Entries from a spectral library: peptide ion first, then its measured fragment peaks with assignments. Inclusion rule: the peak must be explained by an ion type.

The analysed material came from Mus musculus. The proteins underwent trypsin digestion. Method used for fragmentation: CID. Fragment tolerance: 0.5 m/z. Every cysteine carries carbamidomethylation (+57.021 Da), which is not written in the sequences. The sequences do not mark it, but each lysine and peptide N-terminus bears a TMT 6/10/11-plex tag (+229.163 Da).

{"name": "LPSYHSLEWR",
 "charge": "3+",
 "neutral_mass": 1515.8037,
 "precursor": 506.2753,
 "ms2": [[343.2, 29, "b1"], [361.1, 19, "y2"], [362.1, 2, "y2 M+1"], [414.2, 30, "y6++ or b5++"], [457.7, 17, "b6++"], [490.0, 5, "y3"], [500.2, 100, "precursor-H2O+++"], [527.2, 2, "b3"], [578.9, 31, "b8++"], [603.2, 9, "y4"], [690.1, 38, "y5 or b4"]]}
P(correct): 0.99

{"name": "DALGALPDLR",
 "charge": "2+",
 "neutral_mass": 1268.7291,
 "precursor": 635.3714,
 "ms2": [[271.1, 2, "y2-NH3"], [288.2, 58, "y2"], [345.2, 3, "b1"], [483.2, 2, "y4-NH3"], [500.2, 2, "y4"], [529.3, 3, "b3"], [626.4, 4, "precursor-H2O++"], [657.2, 4, "b5"], [741.2, 4, "y7"], [770.3, 15, "b6"], [771.4, 2, "b6 M+1"], [925.4, 3, "y9"], [982.5, 100, "b8"]]}
P(correct): 0.99

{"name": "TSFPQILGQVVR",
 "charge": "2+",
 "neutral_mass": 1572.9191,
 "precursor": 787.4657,
 "ms2": [[303.4, 4, "a1"], [331.2, 13, "b1"], [400.1, 4, "b2-H2O"], [418.2, 17, "b2"], [537.2, 28, "a3"], [547.2, 10, "b3-H2O"], [558.3, 11, "y5"], [565.2, 46, "b3"], [671.2, 17, "y6"], [772.5, 5, "b5-H2O"], [778.5, 62, "precursor-H2O++"], [790.3, 11, "b5"], [903.4, 24, "b6"], [912.3, 4, "y8"], [1009.5, 100, "y9"], [1010.5, 16, "y9 M+1"], [1016.4, 20, "b7"], [1073.4, 4, "b8"], [1156.5, 18, "y10"], [1201.7, 10, "b9"], [1243.7, 35, "y11"], [1300.8, 7, "b10"], [1399.9, 26, "b11"]]}
P(correct): 0.99